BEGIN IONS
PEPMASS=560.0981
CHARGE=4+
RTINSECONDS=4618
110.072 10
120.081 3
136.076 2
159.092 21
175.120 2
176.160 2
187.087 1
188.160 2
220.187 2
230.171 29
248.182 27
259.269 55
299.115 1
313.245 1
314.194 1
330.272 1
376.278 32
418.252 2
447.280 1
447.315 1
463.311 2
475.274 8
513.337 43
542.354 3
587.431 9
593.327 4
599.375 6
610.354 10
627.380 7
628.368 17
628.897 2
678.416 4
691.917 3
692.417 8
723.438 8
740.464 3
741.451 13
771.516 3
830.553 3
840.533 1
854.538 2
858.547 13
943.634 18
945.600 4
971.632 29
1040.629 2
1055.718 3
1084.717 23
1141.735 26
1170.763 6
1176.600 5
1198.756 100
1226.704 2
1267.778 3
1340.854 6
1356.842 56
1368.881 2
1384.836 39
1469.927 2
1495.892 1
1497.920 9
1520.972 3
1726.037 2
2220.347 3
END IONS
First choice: (tmt)-K(tmt)PSSILGGWIINHK(tmt)
Posterior probability: 0.99
Modifications: a TMT 6/10/11-plex tag on the N-terminus, a TMT 6/10/11-plex tag on K1 and a TMT 6/10/11-plex tag on K14
Elemental formula: C96[13C]12H176N23[15N]3O24
Monoisotopic mass: 2236.3664 Da
Precursor mass error: -1.4 ppm
Intensity explained: 70%
Backbone bonds with an ion: 12 of 13
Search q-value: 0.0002
Taxon: Bacillus subtilis
Neutral mass: 2236.363 Da
Stretches of unproven order: P2-S3
Explained peaks: 110.07 immonium H, 159.09 immonium W, 230.17 cleaved tag, 314.19 y3^2, 376.28 y1, 513.34 y2, 587.43 b1, 610.35 y3-17, 627.38 y3, 723.44 y4-17, 740.46 y4, 771.52 b3, 830.55 a4, 840.53 b4-18, 858.55 b4, 943.63 a5, 971.63 b5, 1084.72 b6, 1141.74 b7, 1170.76 a8, 1198.76 b8, 1356.84 a9, 1384.84 b9, 1469.93 a10, 1497.92 b10

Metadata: The sample was sourced from Bacillus subtilis PY79. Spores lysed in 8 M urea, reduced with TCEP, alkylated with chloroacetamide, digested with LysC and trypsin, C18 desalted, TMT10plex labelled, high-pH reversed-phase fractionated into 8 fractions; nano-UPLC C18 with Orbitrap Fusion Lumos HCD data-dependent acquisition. Experimental condition: strain: PY79; material: mature spores; extract: high pH reversed-phase peptide fraction; fraction: 8. The sample was digested using trypsin.